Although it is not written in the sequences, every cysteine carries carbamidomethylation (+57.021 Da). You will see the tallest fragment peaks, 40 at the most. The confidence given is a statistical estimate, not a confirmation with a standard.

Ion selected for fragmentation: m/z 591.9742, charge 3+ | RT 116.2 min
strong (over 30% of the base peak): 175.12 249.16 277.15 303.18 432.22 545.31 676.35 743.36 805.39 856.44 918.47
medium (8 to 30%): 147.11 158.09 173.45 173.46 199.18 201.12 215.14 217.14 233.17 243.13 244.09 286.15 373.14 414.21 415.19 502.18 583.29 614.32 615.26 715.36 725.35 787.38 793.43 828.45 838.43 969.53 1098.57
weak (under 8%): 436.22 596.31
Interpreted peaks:
* 175.12 = y_1 +R
* 303.18 = y_3 +GA
* 432.22 = y_4 +E
* 545.31 = y_5 +L
* 676.35 = y_6 +M
* 805.39 = y_7 +E
* 918.47 = y_8 +L
* 614.32 = b_5
* 743.36 = b_6 +E
* 856.44 = b_7 +I
* 969.53 = b_8 +L
* 1098.57 = b_9 +E
* 158.09 = y_1-NH3
* 286.15 = y_3-NH3
* 414.21 = y_4-H2O
* 415.19 = y_4-NH3
* 787.38 = y_7-H2O
* 596.31 = b_5-H2O
* 725.35 = b_6-H2O
* 838.43 = b_7-H2O
* 715.36 = a_6
* 828.45 = a_7
* 215.14 = int. EI-CO
* 243.13 = int. EI
* 244.09 = int. NE
* 373.14 = int. NEE
* 502.18 = int. NEEE
Candidate sequences:
1. KINEEEILEMLEGAR 99%
Mods: none
Formula: C75H128N20O27S
Theoretical neutral mass: 1772.8978 Da
Mass error: +1.6 ppm
Matched intensity: 82%
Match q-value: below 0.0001
Protein's organism: Fusobacterium nucleatum
Order not shown by the fragments: K1-E5, G13-A14

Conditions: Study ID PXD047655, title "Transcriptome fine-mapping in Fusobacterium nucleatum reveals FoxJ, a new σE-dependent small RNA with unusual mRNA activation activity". The analysed material came from Fusobacterium nucleatum subsp. nucleatum ATCC 23726. Recorded for this sample: strain: ATCC 23726; material: cells; genome: NZ_CP028109.1. Cleaved with trypsin. The fragmentation method was HCD, and the measurements were made on Orbitrap Fusion.